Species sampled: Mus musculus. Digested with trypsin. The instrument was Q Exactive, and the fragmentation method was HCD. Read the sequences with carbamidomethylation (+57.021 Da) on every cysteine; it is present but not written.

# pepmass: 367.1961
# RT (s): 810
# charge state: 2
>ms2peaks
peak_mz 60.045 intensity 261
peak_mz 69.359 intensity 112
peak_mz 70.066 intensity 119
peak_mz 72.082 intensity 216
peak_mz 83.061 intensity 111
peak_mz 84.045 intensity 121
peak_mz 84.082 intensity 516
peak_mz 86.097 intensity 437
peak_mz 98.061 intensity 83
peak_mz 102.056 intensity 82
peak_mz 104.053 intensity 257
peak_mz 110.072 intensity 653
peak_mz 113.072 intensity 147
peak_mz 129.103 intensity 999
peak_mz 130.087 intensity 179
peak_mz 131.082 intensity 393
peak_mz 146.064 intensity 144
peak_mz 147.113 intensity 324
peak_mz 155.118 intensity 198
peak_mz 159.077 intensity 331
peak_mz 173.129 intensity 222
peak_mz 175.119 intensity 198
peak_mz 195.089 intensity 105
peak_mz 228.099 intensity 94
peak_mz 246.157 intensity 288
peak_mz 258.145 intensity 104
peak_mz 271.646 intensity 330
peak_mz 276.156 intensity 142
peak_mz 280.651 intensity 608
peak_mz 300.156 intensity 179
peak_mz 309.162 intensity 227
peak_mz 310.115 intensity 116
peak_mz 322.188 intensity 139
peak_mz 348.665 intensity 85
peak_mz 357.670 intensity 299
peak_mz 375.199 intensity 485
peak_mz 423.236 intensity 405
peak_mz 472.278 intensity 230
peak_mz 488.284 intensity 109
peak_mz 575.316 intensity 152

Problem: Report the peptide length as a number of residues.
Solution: The peptide has 7 residues.

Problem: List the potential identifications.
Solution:
#1 ASSIEAR: 98%

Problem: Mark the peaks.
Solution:
  375.199 y3
  86.097 imm. L/I
  131.082 a2
  159.077 b2
  246.157 y2
  60.045 imm. S
  175.119 y1
  575.316 y5
  84.045 imm. E-H2O
  488.284 y4
  228.099 b3-H2O
  102.056 imm. E

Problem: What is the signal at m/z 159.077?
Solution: The signal at m/z 159.077 corresponds to b2, namely the first 2 residues (AS), charge 1+.

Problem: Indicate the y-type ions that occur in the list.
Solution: y1, y2, y3, y4 and y5.